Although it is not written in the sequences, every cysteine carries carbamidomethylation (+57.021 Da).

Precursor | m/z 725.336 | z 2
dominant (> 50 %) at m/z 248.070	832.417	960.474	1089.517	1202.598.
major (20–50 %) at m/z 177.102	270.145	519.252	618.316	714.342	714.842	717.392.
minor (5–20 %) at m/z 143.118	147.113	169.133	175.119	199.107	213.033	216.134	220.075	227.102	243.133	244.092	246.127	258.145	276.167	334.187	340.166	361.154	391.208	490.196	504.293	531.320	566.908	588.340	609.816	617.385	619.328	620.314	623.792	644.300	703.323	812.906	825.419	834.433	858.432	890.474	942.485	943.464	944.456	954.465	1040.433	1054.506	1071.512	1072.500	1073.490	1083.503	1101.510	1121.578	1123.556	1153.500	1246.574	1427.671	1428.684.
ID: SCIEQDVVNQ(deam)TR (0.70) / SCIEQDVVN(deam)QTR (0.30)
Measured neutral mass: 1448.657 Da
Peak annotations under the best match: {"175.119": "y1", "220.075": "a2", "243.133": "internal-IE", "244.092": "internal-QD", "248.070": "b2", "276.167": "y2", "361.154": "b3", "490.196": "b4", "519.252": "y4", "618.316": "y5", "717.392": "y6", "832.417": "y7", "960.474": "y8", "1071.512": "y9-H2O", "1072.500": "y9-NH3", "1089.517": "y9", "1202.598": "y10"}

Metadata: Organism(s): Homo sapiens. Proteolysis: trypsin. Fragmentation mode: HCD.